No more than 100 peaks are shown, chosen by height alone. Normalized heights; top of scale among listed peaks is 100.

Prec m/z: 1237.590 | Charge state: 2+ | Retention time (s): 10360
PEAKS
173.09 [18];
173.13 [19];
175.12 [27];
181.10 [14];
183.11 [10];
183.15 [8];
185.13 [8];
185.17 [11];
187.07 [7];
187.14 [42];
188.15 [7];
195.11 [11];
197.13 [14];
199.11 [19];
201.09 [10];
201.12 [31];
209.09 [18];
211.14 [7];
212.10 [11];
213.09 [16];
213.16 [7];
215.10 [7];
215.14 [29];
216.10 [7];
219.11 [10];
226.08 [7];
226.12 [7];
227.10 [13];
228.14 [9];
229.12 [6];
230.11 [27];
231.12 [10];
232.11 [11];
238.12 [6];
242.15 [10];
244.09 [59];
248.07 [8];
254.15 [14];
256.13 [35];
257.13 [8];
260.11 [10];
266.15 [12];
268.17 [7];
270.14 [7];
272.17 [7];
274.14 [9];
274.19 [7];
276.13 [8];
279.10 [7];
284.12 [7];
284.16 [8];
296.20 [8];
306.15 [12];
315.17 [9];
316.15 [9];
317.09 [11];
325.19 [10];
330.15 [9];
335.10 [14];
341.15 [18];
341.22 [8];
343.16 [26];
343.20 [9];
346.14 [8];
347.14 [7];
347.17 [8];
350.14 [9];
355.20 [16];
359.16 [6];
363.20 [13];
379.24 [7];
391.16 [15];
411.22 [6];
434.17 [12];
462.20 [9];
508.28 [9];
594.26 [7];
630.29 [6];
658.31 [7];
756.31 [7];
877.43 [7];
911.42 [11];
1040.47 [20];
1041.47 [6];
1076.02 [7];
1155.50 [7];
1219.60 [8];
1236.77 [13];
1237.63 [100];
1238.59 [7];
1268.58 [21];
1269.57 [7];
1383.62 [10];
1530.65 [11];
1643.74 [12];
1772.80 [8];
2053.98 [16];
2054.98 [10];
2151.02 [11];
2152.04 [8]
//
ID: EPPPPALELFDLDESFASETNR
Probability correct: 99%
PTMs: none | Molecular formula: C110H164N26O39 | Theoretical neutral mass: 2473.1649 Da | Neutral mass: 2473.165 Da | Stretches of unproven order: E1-P2, P5-L7, S15-N21
Matched peaks:
m/z 175.12: y1
m/z 911.42: y8
m/z 1040.47: y9
m/z 1155.50: y10
m/z 1268.58: y11
m/z 1383.62: y12
m/z 1530.65: y13
m/z 1643.74: y14
m/z 1772.80: y15
m/z 2053.98: y18
m/z 2151.02: y19
m/z 1076.02: y19 2+
m/z 227.10: b2
m/z 209.09: b2-H2O
m/z 306.15: b3-H2O
m/z 199.11: a2
m/z 1041.47: y9 M+1
m/z 1269.57: y11 M+1
m/z 2054.98: y18 M+1
m/z 2152.04: y19 M+1

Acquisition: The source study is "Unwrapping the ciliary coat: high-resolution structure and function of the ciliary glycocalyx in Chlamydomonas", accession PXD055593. Sampled organism(s): Chlamydomonas reinhardtii. The study characterises the ciliary glycocalyx of Chlamydomonas reinhardtii, whose main component is the mucin-like glycoprotein FMG1B, using cryo-EM, cryo-ET and proteomics, and compares wild type with fmg1b and fmg1a-fmg1b mutants. The runs deposited here are in-source CID LC-MS/MS analyses of isolated cilia from the wild-type strain, used to identify N-glycosites of FMG1B. The sample: strain: M32; genotype: wild type; material: isolated cilia. The peptides result from digestion with trypsin. How were the spectra acquired? On Q Exactive HF, using HCD.